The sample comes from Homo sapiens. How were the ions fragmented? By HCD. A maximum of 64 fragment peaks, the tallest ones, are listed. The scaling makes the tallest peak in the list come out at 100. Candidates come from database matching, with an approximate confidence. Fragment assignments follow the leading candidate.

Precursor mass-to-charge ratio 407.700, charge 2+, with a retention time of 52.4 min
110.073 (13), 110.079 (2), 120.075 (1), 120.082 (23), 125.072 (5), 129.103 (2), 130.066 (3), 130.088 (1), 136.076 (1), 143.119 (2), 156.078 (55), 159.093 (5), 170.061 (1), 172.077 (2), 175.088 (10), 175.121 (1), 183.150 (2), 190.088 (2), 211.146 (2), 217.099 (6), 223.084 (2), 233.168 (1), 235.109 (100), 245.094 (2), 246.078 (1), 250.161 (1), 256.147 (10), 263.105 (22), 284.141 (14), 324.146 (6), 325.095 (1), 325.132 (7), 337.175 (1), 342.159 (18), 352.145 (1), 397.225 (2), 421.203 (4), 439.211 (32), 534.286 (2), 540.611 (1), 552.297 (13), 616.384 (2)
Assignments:
| m/z | ion |
|---|---|
| 110.073 | Imm-H |
| 120.082 | Imm-F |
| 156.078 | y1 |
| 159.093 | Imm-W |
| 183.150 | internal LP-28 |
| 211.146 | internal LP |
| 235.109 | a2 |
| 245.094 | b2-18 |
| 256.147 | internal PW-28 |
| 263.105 | b2 |
| 284.141 | internal PW |
| 324.146 | y2-18 |
| 342.159 | y2 |
| 397.225 | internal LPW |
| 421.203 | y3-18 |
| 439.211 | y3 |
| 534.286 | y4-18 |
| 552.297 | y4 |
Suggested sequence: DFLPWH
Certainty: fairly high
Runners-up: -
Modifications: none
Chemical formula: C41H51N9O9
Calculated monoisotopic mass: 813.3810 Da
Intensity explained: 85%
Species: Homo sapiens
Neutral mass: 813.385 Da